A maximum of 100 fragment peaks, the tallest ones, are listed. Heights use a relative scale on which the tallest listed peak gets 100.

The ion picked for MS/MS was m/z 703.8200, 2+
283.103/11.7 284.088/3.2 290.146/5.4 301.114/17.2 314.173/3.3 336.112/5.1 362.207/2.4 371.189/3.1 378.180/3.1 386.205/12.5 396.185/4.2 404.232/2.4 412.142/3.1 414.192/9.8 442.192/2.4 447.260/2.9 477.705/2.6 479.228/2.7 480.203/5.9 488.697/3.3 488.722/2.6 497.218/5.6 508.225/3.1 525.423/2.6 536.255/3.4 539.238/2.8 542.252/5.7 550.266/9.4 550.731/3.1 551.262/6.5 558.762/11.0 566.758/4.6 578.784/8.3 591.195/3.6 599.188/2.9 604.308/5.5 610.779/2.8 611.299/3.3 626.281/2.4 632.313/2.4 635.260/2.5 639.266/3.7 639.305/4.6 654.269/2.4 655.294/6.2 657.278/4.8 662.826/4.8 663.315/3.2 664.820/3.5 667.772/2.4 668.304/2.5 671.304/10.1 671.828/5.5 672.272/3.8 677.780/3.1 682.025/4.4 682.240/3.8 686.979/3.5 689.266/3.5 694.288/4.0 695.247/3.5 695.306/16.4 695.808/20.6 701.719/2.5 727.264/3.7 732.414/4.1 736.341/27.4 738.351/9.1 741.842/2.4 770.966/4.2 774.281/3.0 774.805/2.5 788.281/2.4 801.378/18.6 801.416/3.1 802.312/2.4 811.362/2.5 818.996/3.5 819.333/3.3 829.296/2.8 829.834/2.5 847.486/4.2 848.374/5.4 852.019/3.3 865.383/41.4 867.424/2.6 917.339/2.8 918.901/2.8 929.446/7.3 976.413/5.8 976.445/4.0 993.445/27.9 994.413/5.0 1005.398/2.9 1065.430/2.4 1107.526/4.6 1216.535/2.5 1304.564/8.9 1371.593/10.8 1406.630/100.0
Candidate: EGNLQEWM[Oxidation]IDR, 99%
Chemical formula: C59H91N17O21S
Intensity explained: 54%
Backbone bonds with an ion: 8 of 10
Order not shown by the fragments: M8-I9, D10-R11
Explained peaks: 290.15 y2, 550.27 y4, 736.34 y5, 865.38 y6, 993.45 y7, 497.22 y7++, 610.78 y9++, 639.31 y10++, 301.11 b3, 414.19 b4, 542.25 b5, 671.30 b6, 386.21 y3-NH3, 848.37 y6-NH3, 929.45 y7-CH4SO, 976.41 y7-NH3, 488.72 y7-NH3++, 283.10 b3-H2O, 284.09 b3-NH3, 396.19 b4-H2O, 654.27 b6-NH3, 695.31 parent-NH3++, 1406.63 parent, 371.19 internal LQE, 695.81 parent-NH3++ isotope

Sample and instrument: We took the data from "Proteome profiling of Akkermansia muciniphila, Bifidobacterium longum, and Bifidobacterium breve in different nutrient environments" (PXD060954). The sample derives from Akkermansia muciniphila ATCC BAA-835. Sample details: strain: ATCC BAA-835; treatment: monoculture; medium: BHI base medium; material: cell pellet; time: 24 h. Protein cleavage by trypsin. Acquisition was done on timsTOF Pro.